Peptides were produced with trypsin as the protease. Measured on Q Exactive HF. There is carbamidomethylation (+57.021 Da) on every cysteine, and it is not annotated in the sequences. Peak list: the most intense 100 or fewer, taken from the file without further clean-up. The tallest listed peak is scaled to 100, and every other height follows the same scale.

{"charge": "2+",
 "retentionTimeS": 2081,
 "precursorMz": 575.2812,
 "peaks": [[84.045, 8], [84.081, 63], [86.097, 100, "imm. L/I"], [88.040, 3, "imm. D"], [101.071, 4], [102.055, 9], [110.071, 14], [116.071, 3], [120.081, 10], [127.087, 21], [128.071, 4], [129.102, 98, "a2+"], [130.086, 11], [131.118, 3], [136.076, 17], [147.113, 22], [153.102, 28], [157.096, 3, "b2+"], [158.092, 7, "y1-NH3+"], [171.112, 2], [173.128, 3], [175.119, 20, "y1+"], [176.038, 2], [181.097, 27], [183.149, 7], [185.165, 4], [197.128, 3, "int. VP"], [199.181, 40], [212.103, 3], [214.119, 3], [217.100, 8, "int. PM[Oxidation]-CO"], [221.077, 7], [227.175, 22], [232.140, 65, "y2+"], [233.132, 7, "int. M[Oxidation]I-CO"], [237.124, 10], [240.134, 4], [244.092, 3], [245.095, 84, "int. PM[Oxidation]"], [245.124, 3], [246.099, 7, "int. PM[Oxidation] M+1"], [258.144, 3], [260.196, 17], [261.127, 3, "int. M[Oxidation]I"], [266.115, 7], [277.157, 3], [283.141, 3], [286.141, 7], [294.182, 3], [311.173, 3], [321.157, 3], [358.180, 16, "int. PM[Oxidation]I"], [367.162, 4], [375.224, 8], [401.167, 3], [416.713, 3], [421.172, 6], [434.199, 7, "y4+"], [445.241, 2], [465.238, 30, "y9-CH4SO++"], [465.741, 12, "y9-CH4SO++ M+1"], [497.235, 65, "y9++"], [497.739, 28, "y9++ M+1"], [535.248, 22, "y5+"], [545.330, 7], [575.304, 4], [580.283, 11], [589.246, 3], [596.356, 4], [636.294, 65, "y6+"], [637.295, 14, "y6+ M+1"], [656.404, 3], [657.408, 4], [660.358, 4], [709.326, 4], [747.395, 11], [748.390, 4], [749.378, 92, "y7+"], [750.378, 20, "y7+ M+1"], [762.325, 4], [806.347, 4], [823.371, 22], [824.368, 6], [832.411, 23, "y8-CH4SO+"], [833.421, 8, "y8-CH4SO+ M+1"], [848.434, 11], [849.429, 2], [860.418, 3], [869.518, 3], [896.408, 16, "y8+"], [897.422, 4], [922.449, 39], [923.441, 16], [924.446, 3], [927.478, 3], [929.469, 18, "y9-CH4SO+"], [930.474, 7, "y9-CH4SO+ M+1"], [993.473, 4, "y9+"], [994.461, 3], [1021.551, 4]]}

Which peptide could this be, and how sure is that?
{"GVPM[Oxidation]ITTSDGR": 0.99}

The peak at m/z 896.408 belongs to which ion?
Identity of m/z 896.408: y8+ - the last 8 residues (MITTSDGR), charge 1+.

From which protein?
40S ribosomal protein S4 (DPMN_049234, A0A9D4HLY9), residues 136 to 146; the same sequence is also encoded elsewhere (other genes: 1).